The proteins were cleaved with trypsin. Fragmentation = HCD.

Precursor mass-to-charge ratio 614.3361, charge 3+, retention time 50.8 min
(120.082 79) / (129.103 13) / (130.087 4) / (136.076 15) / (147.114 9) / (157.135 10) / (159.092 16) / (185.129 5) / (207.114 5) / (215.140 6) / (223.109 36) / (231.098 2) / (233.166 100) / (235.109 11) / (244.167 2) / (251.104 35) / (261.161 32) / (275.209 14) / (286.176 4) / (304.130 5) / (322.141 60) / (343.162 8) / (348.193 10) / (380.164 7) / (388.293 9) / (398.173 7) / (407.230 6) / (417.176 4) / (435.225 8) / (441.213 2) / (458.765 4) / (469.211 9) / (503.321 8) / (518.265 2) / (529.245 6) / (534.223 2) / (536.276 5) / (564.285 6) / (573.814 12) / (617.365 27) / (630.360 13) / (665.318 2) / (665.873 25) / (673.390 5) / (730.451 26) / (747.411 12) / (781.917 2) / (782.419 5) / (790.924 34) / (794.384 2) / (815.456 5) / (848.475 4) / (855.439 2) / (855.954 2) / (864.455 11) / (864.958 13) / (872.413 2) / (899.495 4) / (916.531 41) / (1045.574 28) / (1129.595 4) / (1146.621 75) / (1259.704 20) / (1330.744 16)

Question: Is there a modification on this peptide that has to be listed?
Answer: No, nothing to report.

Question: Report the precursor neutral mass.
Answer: The calculation (m/z − 1.00728) × 3 returns 1839.986 Da.

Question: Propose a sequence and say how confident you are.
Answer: LFSYAITEWLNDIKK
Estimated confidence: high, 99%

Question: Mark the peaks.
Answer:
m/z 120.082: imm. F
m/z 129.103: y1-H2O
m/z 130.087: y1-NH3
m/z 136.076: imm. Y
m/z 147.114: y1
m/z 157.135: int. AI-CO
m/z 159.092: imm. W
m/z 185.129: int. AI
m/z 207.114: int. FS-CO
m/z 215.140: int. IT
m/z 223.109: int. SY-CO
m/z 231.098: int. TE
m/z 233.166: a2
m/z 235.109: int. FS
m/z 251.104: int. SY
m/z 261.161: b2
m/z 275.209: y2
m/z 286.176: int. AIT
m/z 304.130: int. SYA-H2O
m/z 322.141: int. SYA
m/z 343.162: int. LND
m/z 348.193: b3
m/z 380.164: int. FSY-H2O
m/z 388.293: y3
m/z 398.173: int. FSY
m/z 417.176: int. TEW
m/z 435.225: int. SYAI
m/z 458.765: y7++
m/z 469.211: int. FSYA
m/z 503.321: y4
m/z 529.245: int. WLND
m/z 564.285: b5-H2O
m/z 573.814: y9++
m/z 617.365: y5
m/z 630.360: y10++
m/z 665.873: y11++
m/z 730.451: y6
m/z 747.411: y12++
m/z 781.917: y13-H2O++
m/z 790.924: y13++
m/z 864.455: y14++
m/z 864.958: y14++ isotope
m/z 899.495: y7-NH3
m/z 916.531: y7
m/z 1045.574: y8
m/z 1129.595: y9-NH3
m/z 1146.621: y9
m/z 1259.704: y10
m/z 1330.744: y11

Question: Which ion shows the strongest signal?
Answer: m/z 233.166 is due to a2, that is, the first 2 residues (LF), charge 1+, minus CO.

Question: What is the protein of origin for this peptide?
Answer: Autophagy-related protein 2 homolog B (ATG2B, Q96BY7), residues 1867 to 1881.

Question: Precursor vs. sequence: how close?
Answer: Error in ppm: +5.1 (calculated m/z 614.3330).